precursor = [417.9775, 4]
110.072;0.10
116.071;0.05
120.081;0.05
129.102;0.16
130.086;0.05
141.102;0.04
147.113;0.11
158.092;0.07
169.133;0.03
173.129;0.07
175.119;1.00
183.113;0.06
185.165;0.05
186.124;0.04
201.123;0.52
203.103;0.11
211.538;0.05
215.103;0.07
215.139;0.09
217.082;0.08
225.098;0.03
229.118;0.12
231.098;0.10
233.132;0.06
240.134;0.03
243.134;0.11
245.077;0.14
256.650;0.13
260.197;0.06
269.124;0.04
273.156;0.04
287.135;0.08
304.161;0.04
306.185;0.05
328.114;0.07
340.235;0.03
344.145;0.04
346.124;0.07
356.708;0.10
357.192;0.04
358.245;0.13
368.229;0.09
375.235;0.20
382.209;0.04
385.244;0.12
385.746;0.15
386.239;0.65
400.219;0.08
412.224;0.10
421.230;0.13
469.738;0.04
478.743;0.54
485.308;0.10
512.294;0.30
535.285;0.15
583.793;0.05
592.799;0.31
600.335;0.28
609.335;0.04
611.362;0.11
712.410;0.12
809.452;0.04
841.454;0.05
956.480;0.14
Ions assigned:
* 175.119 = y1
* 375.235 = y3
* 512.294 = y4
* 256.650 = y4(2+)
* 611.362 = y5
* 306.185 = y5(2+)
* 712.410 = y6
* 356.708 = y6(2+)
* 841.454 = y7
* 421.230 = y7(2+)
* 956.480 = y8
* 478.743 = y8(2+)
* 535.285 = y9(2+)
* 357.192 = y9(3+)
* 592.799 = y10(2+)
* 186.124 = b2
* 273.156 = b3
* 386.239 = b4
* 485.308 = b5
* 600.335 = b6
* 158.092 = y1-NH3
* 412.224 = y7-H2O(2+)
* 469.738 = y8-H2O(2+)
* 583.793 = y10-H2O(2+)
* 368.229 = b4-H2O
* 358.245 = a4
* 173.129 = int(SI-CO)
* 183.113 = int(SI-H2O)
* 201.123 = int(SI)
* 203.103 = int(ET-CO)
* 215.103 = int(VD)
* 217.082 = int(DE-CO)
* 225.098 = int(HS)
* 229.118 = int(DI)
* 231.098 = int(ET)
* 245.077 = int(DE)
* 328.114 = int(DET-H2O)
* 344.145 = int(DID)
* 346.124 = int(DET)
* 110.072 = immonium H
Peptide call: KGSIVDIDETVHSIR
Probability: 0.99
Modifications: none | Molecular formula: C71H121N21O25 | Error: -2.0 ppm | Matched intensity: 80% | Bonds covered: 12 of 14 | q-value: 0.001 | From protein: Cell division protein FtsA (ftsA, P28264) | Location: 44-58 | Observed mass: 1667.881 Da | Order not shown by the fragments: K1-G2, S13-I14

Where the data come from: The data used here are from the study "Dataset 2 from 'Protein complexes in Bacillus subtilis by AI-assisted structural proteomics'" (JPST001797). Organism: Bacillus subtilis subsp. subtilis str. 168. Whole-cell crosslinking mass spectrometry maps protein-protein interactions in Bacillus subtilis. Cells were crosslinked in suspension with the cleavable crosslinker DSSO, lysed, and this dataset covers the cell debris (insoluble) proteome, digested, enriched and fractionated by strong cation exchange and peptide size exclusion chromatography. Interactions were used to validate AlphaFold-Multimer structural models. Sample details: strain: 168; material: cell debris (insoluble fraction); treatment: in-cell crosslinking with DSSO; fraction: SCX 13. Enzymatic digestion was performed using trypsin. The instrument used was Q Exactive HF.